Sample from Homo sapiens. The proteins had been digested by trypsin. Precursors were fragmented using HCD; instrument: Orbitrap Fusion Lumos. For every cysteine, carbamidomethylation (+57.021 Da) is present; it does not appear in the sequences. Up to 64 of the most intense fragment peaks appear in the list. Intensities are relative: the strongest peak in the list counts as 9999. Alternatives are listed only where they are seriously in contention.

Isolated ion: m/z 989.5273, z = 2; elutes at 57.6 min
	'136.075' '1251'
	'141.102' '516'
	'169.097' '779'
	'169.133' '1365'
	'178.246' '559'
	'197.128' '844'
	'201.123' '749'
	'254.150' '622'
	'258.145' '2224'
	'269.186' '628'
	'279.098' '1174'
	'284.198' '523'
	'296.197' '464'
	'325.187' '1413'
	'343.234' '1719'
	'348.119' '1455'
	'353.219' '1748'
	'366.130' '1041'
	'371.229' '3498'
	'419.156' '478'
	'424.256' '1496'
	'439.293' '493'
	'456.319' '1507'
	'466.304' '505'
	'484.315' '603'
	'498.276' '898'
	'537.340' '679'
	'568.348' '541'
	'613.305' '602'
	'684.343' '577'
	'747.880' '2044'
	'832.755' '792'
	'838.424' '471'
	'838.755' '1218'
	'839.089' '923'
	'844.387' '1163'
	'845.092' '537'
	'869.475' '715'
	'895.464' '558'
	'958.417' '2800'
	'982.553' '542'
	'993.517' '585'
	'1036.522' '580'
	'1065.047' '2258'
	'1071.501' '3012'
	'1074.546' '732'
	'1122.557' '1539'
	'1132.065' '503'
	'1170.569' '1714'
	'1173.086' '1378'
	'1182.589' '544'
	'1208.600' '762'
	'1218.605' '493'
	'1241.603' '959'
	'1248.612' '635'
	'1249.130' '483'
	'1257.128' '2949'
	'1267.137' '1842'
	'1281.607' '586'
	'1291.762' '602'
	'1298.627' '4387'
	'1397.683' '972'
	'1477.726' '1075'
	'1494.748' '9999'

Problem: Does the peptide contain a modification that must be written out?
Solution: Yes - a heavy SILAC label on K20.

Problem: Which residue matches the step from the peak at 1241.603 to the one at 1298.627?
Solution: With a residue mass of 57.021, glycine (G) matches the gap of 57.024.

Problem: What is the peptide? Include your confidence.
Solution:
1) ISLGLPVGAVINCADNTGAK[+8.0142] - 0.99

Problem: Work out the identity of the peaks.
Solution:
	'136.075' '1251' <?>
	'141.102' '516' <?>
	'169.097' '779' <?>
	'169.133' '1365' <internal PV-CO>
	'178.246' '559' <?>
	'197.128' '844' <internal PV>
	'201.123' '749' <b2>
	'254.150' '622' <internal PVG>
	'258.145' '2224' <internal SLG>
	'269.186' '628' <?>
	'279.098' '1174' <?>
	'284.198' '523' <internal LGL>
	'296.197' '464' <b3-H2O>
	'325.187' '1413' <internal PVGA>
	'343.234' '1719' <a4>
	'348.119' '1455' <?>
	'353.219' '1748' <b4-H2O>
	'366.130' '1041' <?>
	'371.229' '3498' <b4>
	'419.156' '478' <?>
	'424.256' '1496' <internal PVGAV>
	'439.293' '493' <?>
	'456.319' '1507' <a5>
	'466.304' '505' <b5-H2O>
	'484.315' '603' <b5>
	'498.276' '898' <y5>
	'537.340' '679' <internal PVGAVI>
	'568.348' '541' <?>
	'613.305' '602' <y6>
	'684.343' '577' <y7>
	'747.880' '2044' <y15²⁺>
	'832.755' '792' <?>
	'838.424' '471' <?>
	'838.755' '1218' <?>
	'839.089' '923' <?>
	'844.387' '1163' <?>
	'845.092' '537' <?>
	'869.475' '715' <?>
	'895.464' '558' <?>
	'958.417' '2800' <y9>
	'982.553' '542' <?>
	'993.517' '585' <?>
	'1036.522' '580' <?>
	'1065.047' '2258' <?>
	'1071.501' '3012' <y10>
	'1074.546' '732' <?>
	'1122.557' '1539' <?>
	'1132.065' '503' <?>
	'1170.569' '1714' <y11>
	'1173.086' '1378' <?>
	'1182.589' '544' <?>
	'1208.600' '762' <?>
	'1218.605' '493' <?>
	'1241.603' '959' <y12>
	'1248.612' '635' <?>
	'1249.130' '483' <?>
	'1257.128' '2949' <?>
	'1267.137' '1842' <?>
	'1281.607' '586' <y13-NH3>
	'1291.762' '602' <?>
	'1298.627' '4387' <y13>
	'1397.683' '972' <?>
	'1477.726' '1075' <y15-NH3>
	'1494.748' '9999' <y15>

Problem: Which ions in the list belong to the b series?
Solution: b2, b4 and b5.

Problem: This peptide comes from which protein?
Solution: Large ribosomal subunit protein uL14 (RPL23, P62829), residues 16 to 35.

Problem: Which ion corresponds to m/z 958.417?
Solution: The signal at m/z 958.417 is annotated y9: the last 9 residues (NCADNTGAK), charge 1+.